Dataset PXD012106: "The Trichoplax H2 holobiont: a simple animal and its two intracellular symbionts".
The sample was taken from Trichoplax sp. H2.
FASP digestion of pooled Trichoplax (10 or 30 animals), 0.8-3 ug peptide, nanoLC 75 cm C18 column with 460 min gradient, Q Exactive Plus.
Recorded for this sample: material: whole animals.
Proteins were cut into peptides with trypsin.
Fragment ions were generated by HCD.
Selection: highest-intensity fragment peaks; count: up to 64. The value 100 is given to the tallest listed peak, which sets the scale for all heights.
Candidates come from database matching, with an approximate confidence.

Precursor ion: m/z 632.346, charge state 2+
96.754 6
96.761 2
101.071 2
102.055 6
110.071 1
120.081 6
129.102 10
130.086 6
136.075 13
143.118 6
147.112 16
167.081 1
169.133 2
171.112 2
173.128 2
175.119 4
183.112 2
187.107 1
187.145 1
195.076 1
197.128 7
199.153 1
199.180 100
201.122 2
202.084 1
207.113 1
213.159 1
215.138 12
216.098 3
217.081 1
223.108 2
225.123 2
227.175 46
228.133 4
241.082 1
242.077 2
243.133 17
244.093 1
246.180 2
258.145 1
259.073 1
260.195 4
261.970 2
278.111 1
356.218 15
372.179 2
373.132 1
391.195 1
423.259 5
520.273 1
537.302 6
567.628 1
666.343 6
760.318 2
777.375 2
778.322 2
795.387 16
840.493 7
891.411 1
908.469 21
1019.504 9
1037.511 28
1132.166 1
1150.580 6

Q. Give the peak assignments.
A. 147.11 is y1+; 260.20 is y2+; 423.26 is y3+; 537.30 is y4+; 666.34 is y5+; 795.39 is y6+; 908.47 is y7+; 1037.51 is y8+; 227.18 is b2+; 356.22 is b3+; 129.10 is y1-H2O+; 130.09 is y1-NH3+; 520.27 is y4-NH3+; 777.38 is y6-H2O+; 1019.50 is y8-H2O+; 199.18 is a2+; 215.14 is internal LE-CO; 216.10 is internal EN-CO; 225.12 is internal LE-H2O; 243.13 is internal LE; 244.09 is internal EN; 278.11 is internal NY; 373.13 is internal EEN; 391.20 is internal NYI; 102.06 is immonium E; 136.08 is immonium Y

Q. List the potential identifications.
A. ILELEENYIK (prob. 99%)

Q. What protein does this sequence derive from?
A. T-complex protein 1 subunit gamma (TRIADDRAFT_50033, B3RS97, Trichoplax adhaerens), residues 266 to 275.

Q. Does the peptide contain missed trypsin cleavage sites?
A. None present.

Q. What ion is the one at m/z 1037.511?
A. The ion y8+ gives the peak at m/z 1037.511; it corresponds to the last 8 residues (ELEENYIK), charge 1+.

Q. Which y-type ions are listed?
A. y1, y2, y3, y4, y5, y6, y7 and y8.